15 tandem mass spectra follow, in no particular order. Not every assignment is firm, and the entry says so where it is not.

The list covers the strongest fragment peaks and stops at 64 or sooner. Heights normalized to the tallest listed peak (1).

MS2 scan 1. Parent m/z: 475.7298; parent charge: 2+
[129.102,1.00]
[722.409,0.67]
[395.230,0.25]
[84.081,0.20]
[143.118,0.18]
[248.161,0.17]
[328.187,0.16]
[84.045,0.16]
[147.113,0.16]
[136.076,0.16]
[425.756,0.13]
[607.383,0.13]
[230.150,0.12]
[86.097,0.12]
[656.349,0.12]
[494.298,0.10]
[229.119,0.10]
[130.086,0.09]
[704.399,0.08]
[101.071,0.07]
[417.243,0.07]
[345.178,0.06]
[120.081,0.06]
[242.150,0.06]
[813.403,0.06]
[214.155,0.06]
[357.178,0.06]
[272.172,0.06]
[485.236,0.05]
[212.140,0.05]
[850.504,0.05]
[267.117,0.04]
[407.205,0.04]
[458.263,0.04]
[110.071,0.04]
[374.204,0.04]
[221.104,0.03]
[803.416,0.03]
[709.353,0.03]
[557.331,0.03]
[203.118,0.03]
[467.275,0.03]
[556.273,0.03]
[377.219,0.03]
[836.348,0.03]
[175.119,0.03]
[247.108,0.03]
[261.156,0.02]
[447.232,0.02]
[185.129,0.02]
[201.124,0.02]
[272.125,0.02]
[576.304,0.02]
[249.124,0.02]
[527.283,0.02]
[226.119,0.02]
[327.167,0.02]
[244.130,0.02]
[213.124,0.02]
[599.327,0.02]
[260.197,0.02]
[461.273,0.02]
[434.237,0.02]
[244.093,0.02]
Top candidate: no reliable match

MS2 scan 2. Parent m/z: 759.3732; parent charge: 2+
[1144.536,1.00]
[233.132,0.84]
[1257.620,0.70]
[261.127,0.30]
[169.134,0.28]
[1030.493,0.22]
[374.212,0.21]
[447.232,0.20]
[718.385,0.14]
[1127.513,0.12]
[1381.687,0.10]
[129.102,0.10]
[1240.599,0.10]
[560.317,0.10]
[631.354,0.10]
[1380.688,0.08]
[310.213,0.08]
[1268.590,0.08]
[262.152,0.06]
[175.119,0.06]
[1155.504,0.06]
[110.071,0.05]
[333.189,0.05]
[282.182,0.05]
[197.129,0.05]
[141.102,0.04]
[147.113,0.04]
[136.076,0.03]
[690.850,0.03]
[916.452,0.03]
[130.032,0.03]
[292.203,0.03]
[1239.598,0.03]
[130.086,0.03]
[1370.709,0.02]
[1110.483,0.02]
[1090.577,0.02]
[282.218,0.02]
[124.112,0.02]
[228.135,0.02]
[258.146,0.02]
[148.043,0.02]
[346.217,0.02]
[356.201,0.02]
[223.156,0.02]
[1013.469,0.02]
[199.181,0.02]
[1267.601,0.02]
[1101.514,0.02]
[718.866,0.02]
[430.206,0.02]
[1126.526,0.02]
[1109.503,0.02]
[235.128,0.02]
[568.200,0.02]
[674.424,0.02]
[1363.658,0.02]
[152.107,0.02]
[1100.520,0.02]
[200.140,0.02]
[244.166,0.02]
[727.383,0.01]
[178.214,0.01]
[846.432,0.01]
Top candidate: not identified

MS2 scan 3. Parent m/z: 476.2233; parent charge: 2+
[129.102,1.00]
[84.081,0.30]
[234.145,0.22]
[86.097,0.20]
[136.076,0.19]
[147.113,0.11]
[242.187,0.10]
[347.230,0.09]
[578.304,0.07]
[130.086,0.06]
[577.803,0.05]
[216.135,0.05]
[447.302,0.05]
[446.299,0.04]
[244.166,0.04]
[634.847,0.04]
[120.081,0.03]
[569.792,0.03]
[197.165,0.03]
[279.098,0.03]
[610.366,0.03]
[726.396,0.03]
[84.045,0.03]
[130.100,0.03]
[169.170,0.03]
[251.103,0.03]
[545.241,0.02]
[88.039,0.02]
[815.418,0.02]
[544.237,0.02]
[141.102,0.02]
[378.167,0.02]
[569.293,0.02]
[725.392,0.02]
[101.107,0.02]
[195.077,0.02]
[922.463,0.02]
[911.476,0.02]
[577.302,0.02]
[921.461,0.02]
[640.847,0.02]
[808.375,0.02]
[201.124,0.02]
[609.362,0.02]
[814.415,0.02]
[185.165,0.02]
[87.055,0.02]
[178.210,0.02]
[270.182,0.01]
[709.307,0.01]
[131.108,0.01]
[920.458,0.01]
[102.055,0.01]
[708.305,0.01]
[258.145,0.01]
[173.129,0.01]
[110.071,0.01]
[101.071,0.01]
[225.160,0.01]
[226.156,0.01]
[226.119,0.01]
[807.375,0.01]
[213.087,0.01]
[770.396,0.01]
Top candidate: not identified

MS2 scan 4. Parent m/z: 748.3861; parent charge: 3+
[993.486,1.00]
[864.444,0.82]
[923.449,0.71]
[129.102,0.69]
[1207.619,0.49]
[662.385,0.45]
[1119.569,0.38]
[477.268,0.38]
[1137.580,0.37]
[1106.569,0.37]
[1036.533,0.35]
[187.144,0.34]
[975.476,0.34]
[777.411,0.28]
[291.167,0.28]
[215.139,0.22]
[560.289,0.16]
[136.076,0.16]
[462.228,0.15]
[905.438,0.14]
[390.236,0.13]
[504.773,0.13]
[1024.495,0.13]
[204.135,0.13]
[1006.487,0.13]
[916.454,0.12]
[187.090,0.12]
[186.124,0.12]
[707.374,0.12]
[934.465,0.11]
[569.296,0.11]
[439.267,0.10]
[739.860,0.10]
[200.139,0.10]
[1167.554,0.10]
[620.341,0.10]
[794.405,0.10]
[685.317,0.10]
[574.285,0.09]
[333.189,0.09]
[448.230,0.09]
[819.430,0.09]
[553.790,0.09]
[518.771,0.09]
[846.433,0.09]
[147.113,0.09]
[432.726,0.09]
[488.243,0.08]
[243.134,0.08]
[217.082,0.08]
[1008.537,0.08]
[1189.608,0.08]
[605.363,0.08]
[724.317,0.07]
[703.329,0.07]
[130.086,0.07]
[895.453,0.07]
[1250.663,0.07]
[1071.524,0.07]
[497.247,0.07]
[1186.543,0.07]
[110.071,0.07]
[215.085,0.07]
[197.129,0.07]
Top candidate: no confident match

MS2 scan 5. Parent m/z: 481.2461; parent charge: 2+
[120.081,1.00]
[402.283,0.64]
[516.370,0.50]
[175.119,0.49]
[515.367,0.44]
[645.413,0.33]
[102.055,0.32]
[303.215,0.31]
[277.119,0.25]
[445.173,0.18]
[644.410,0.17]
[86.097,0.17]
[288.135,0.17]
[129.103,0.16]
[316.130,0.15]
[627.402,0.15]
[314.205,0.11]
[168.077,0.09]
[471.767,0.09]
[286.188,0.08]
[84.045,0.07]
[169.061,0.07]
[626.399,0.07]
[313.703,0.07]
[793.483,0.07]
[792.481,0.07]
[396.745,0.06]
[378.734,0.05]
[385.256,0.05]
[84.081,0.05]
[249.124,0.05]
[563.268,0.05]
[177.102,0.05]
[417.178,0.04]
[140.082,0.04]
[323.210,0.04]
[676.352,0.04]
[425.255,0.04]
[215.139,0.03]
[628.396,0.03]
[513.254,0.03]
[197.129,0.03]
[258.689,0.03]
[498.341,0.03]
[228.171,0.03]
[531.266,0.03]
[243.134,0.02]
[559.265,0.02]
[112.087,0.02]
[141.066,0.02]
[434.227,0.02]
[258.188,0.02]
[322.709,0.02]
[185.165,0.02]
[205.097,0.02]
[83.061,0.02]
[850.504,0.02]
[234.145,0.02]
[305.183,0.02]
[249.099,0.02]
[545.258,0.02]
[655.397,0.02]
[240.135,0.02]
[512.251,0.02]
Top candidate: S[+79.9663]FDKVKR via the M+2 peak (99%)
Stretches of unproven order: D3-K4
Annotation: {"imm. K-NH3": 84.081, "imm. R-NH3": 112.087, "imm. F": 120.081, "y_1+": 175.119, "internal KV": 228.171, "y_2-NH3+": 286.188, "y_2+": 303.215, "y_5-H2O++": 314.205, "y_5++": 323.210, "y_3-NH3+": 385.256, "y_6++": 396.745, "y_3+": 402.283, "y_5-H2O+": 627.402, "y_5-NH3+": 628.396, "y_5+": 645.413, "y_6+": 792.481, "y_6+ isotope": 793.483}

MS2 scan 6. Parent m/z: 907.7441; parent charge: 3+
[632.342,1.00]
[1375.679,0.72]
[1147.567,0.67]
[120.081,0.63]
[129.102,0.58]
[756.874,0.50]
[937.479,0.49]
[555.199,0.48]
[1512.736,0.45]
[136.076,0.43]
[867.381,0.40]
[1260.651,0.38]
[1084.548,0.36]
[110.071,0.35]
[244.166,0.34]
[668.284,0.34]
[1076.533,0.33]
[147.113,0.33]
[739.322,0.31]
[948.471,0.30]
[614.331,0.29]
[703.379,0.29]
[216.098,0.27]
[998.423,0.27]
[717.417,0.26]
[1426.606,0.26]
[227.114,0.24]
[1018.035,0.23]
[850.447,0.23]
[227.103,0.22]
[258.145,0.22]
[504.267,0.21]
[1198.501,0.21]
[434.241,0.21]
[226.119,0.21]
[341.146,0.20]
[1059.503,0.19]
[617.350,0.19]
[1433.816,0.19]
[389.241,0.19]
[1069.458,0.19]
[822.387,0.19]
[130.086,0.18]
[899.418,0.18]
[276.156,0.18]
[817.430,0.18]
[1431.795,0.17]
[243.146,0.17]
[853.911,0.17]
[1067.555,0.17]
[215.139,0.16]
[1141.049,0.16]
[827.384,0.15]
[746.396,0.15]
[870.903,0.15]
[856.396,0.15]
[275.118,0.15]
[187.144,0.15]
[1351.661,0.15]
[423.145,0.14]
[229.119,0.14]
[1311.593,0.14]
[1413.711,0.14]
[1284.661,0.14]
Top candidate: [+42.0106]-QVKS[+79.9663]AT[+79.9663]KNM[+15.9949]HDLAQMAEIDLEK via the M+3 peak (95%)
Stretches of unproven order: Q1-M9
Annotation: {"imm. H": 110.071, "y_1-H2O+": 129.102, "y_1-NH3+": 130.086, "y_1+": 147.113, "y_2-H2O+": 258.145, "y_2+": 276.156, "y_3+": 389.241, "y_4+": 504.267, "y_5+": 617.350, "y_6+": 746.396, "y_13++": 756.874, "y_7+": 817.430, "y_8+": 948.471, "y_9-NH3+": 1059.503, "y_9+": 1076.533, "y_10+": 1147.567, "y_11+": 1260.651, "y_12+": 1375.679, "y_13+": 1512.736}

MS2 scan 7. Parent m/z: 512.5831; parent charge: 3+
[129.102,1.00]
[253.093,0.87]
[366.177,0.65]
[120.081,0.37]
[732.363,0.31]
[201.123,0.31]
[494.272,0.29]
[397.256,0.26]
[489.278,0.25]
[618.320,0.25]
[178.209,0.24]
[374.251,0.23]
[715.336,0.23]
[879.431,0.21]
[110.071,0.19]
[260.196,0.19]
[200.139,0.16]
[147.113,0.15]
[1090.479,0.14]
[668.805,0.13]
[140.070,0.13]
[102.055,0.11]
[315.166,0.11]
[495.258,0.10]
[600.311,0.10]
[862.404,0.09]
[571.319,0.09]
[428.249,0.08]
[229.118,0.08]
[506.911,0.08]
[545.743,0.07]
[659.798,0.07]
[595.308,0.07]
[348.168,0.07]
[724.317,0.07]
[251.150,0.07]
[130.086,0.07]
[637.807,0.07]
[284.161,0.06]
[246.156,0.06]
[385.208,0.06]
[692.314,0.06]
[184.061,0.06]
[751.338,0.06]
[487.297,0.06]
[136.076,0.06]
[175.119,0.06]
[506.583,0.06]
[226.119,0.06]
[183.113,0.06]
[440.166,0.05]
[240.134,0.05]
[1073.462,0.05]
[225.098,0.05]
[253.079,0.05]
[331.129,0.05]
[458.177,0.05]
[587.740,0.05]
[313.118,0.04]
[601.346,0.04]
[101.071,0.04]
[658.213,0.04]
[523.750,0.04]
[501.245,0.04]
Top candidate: unidentified

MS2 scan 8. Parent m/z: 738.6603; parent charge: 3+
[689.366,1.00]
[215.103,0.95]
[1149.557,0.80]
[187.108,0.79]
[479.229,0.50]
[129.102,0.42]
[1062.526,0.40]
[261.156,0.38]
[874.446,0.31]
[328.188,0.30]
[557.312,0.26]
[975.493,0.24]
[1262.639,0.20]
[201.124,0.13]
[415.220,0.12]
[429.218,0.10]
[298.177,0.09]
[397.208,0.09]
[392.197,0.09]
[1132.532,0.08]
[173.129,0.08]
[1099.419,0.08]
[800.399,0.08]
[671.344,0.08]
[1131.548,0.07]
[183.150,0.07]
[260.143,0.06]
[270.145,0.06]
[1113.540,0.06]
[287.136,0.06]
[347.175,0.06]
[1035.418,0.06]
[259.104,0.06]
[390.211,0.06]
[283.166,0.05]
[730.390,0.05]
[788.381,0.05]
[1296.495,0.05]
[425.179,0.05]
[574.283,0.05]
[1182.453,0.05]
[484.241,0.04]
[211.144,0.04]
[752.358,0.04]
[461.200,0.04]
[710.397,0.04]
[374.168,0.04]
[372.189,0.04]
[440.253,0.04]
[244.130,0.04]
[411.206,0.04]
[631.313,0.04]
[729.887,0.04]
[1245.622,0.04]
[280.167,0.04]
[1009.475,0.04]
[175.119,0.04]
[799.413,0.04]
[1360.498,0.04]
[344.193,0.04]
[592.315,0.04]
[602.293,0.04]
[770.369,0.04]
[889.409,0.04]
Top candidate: no reliable match

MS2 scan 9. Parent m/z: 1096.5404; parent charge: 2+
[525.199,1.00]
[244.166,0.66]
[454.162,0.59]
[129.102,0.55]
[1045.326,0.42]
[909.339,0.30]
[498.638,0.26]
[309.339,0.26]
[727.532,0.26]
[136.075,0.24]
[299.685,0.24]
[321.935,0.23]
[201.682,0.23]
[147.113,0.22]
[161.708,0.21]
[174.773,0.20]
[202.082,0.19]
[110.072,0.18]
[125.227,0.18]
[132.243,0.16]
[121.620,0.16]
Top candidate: no confident match

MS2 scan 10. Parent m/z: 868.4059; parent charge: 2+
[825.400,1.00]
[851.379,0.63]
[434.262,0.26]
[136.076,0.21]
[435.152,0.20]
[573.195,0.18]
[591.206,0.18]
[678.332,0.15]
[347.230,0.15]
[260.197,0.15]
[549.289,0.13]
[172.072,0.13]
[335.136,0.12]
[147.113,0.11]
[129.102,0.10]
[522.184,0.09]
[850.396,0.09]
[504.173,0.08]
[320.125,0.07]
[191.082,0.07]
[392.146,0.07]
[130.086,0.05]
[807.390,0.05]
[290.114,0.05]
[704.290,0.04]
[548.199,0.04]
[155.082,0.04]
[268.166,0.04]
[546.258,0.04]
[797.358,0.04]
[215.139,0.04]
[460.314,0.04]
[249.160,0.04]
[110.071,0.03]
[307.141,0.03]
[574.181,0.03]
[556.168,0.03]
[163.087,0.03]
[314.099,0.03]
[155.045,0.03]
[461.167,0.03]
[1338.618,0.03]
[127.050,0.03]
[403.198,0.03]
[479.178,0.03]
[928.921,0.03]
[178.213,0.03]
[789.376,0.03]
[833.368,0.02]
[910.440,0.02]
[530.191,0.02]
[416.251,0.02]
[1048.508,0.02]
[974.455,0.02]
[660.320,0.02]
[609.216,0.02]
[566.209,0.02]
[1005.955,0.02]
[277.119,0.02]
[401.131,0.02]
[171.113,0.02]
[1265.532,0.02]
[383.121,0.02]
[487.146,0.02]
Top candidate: unknown

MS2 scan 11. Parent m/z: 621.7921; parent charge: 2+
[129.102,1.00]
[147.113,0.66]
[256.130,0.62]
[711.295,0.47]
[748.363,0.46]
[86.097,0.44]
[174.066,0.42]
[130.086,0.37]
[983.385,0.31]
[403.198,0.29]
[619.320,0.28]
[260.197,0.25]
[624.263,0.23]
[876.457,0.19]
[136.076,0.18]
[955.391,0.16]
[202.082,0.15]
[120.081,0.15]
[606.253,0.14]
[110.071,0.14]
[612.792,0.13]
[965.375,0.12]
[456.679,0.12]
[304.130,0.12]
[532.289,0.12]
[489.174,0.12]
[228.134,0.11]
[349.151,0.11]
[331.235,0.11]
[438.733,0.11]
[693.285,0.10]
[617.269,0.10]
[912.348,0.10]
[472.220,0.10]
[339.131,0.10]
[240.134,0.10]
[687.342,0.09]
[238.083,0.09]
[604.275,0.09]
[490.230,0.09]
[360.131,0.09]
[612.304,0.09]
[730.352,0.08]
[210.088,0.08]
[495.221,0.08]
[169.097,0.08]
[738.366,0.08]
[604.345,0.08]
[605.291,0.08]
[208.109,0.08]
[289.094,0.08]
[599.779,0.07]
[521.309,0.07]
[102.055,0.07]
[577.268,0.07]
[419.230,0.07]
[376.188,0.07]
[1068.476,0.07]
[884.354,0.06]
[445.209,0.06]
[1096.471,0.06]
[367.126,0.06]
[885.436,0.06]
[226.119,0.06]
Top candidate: no confident match

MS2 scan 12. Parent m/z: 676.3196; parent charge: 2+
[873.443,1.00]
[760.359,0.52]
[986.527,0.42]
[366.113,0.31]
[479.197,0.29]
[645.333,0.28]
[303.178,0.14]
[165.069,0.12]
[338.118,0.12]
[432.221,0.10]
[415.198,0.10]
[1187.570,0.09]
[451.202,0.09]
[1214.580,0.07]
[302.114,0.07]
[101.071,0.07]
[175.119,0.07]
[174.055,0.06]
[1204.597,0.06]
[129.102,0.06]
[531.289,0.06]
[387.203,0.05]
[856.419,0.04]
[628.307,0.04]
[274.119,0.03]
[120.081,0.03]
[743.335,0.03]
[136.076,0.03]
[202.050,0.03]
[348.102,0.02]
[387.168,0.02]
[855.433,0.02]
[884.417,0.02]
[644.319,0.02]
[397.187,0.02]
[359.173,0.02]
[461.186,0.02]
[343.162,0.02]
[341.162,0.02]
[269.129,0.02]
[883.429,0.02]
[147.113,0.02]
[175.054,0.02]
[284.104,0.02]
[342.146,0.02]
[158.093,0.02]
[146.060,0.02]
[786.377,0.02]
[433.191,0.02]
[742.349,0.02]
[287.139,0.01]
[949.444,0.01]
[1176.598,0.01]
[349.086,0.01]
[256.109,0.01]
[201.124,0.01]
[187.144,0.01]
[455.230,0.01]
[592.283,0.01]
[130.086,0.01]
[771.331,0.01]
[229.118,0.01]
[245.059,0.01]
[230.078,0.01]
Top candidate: not identified

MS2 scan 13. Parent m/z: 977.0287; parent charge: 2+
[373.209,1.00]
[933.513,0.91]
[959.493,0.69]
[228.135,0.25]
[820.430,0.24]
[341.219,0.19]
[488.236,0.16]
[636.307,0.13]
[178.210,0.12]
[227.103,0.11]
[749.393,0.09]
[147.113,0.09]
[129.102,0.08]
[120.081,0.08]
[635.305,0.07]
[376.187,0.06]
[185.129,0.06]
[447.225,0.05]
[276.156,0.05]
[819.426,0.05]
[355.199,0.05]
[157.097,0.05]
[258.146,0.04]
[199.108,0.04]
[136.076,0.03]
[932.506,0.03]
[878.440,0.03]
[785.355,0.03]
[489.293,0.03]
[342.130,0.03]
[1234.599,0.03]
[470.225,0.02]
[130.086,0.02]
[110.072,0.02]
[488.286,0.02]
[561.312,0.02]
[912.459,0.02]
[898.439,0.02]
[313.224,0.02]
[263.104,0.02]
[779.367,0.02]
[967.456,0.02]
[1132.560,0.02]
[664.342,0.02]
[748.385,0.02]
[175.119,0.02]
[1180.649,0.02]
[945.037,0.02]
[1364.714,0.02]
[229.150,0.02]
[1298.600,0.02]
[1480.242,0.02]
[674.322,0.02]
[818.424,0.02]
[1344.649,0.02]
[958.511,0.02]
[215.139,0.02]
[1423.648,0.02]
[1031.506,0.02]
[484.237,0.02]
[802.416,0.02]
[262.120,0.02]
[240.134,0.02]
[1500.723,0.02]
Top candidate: no confident match

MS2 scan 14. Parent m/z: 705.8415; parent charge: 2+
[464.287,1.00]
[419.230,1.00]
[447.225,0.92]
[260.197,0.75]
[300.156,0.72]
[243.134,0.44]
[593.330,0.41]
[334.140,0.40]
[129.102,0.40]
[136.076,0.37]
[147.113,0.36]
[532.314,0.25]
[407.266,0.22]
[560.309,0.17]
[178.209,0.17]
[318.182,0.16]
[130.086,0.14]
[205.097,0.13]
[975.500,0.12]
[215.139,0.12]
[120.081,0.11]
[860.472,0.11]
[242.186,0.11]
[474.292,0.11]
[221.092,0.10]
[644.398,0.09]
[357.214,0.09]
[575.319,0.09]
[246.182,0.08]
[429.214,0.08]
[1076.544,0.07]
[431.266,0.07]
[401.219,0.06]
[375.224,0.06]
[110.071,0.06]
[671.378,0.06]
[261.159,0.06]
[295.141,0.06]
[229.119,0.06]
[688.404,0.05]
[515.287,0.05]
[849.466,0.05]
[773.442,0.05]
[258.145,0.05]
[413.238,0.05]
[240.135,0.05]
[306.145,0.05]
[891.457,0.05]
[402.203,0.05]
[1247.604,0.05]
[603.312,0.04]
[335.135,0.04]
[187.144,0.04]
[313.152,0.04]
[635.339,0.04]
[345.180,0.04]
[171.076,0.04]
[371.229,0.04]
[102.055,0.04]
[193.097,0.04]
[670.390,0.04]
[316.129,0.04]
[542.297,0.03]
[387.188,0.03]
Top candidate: no reliable match

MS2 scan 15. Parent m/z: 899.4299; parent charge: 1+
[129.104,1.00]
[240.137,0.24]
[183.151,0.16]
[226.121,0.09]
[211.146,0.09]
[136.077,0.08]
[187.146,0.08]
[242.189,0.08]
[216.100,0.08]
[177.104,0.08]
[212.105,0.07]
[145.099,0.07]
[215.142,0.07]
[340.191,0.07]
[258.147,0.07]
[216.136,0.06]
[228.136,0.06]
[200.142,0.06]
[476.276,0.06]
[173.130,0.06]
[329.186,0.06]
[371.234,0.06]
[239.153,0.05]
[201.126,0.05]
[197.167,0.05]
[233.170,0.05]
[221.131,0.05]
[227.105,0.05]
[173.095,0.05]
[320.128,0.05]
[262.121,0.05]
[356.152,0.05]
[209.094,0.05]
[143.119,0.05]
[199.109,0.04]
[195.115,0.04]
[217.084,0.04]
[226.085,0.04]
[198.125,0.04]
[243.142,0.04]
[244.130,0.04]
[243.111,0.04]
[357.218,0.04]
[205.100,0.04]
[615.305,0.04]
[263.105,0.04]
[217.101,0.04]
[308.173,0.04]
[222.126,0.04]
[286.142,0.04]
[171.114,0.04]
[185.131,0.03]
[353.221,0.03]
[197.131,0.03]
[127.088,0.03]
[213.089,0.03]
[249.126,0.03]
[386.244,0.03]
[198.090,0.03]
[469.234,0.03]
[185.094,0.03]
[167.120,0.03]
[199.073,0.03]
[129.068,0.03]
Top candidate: none found

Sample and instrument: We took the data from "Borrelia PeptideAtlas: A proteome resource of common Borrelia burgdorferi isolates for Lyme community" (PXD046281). Material from Borreliella burgdorferi was analysed. Cultured spirochetes; membrane proteins enriched by surface biotinylation, total proteome fractionated by high pH reversed-phase chromatography; tryptic digests analysed by LC-MS/MS (Q Exactive and other instruments).